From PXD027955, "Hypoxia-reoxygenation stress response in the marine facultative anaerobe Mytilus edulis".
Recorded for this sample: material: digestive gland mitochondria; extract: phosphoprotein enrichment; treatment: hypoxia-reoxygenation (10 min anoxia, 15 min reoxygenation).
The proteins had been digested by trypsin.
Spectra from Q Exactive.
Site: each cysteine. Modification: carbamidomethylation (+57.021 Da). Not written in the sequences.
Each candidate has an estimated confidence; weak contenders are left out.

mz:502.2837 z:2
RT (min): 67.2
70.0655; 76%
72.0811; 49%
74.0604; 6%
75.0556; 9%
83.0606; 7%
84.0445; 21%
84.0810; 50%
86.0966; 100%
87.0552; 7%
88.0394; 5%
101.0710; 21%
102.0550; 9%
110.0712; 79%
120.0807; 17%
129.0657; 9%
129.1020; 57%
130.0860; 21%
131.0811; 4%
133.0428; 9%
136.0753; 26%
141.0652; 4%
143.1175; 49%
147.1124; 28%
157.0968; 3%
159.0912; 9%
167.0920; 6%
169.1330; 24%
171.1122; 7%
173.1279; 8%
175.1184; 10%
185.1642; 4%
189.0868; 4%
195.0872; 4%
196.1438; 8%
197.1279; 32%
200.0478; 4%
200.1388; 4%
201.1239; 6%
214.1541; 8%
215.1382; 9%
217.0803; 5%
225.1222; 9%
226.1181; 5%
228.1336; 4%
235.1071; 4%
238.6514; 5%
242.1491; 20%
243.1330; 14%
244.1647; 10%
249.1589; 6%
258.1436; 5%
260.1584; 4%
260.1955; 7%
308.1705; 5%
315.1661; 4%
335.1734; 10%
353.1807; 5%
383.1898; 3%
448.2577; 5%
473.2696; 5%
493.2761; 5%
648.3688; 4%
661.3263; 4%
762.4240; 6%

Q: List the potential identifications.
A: QINSLIGMK (very high)

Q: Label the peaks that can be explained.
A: 86.0966 imm(L/I); 129.1020 y1-H2O+; 84.0810 imm(K-NH3); 147.1124 y1+; 84.0445 imm(Q-NH3); 101.0710 a1+; 130.0860 y1-NH3+; 242.1491 b2+; 335.1734 y3+; 225.1222 b2-NH3+; 214.1541 a2+; 87.0552 imm(N); 493.2761 p-H2O++; 448.2577 y4+; 648.3688 y6+; 315.1661 internal INS

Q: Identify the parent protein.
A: PIK3CA_B_D (MEDL_61433, A0A8S3V4B9), residues 118 to 126; number of other genes with the same peptide: 1.